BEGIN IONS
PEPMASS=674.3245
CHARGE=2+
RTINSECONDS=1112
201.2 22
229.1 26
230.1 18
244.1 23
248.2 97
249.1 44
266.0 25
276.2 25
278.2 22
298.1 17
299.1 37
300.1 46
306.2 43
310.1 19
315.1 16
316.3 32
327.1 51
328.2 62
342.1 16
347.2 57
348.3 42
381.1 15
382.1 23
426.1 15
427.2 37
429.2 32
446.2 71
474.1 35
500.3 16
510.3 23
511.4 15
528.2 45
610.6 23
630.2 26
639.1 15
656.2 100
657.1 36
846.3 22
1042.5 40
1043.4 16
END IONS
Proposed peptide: [-17.0265]-QGHPVTDNQNVR
Posterior probability: 0.90
Modified residues: cyclisation to pyroglutamate on the N-terminus
Elemental formula: C55H86N20O20
Calculated mass: 1346.6327 Da
Explained intensity: 13%
Species: Bacillus subtilis
Ion assignments:
a3+ 278.2
b3+ 306.2
y5+ 630.2
y7+ 846.3
y9+ 1042.5
y9+ 13C 1043.4

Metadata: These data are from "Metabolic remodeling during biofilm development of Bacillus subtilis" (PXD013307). The sample analysed here came from Bacillus subtilis subsp. subtilis NCIB 3610 = ATCC 6051 = DSM 10. Sample details: strain: NCIB 3610; material: pellicle biofilm cells; time: 28 h. Cleavage enzyme: trypsin. The peptide ions were fragmented by HCD. The fragment scans are low resolution (about ±0.5 m/z).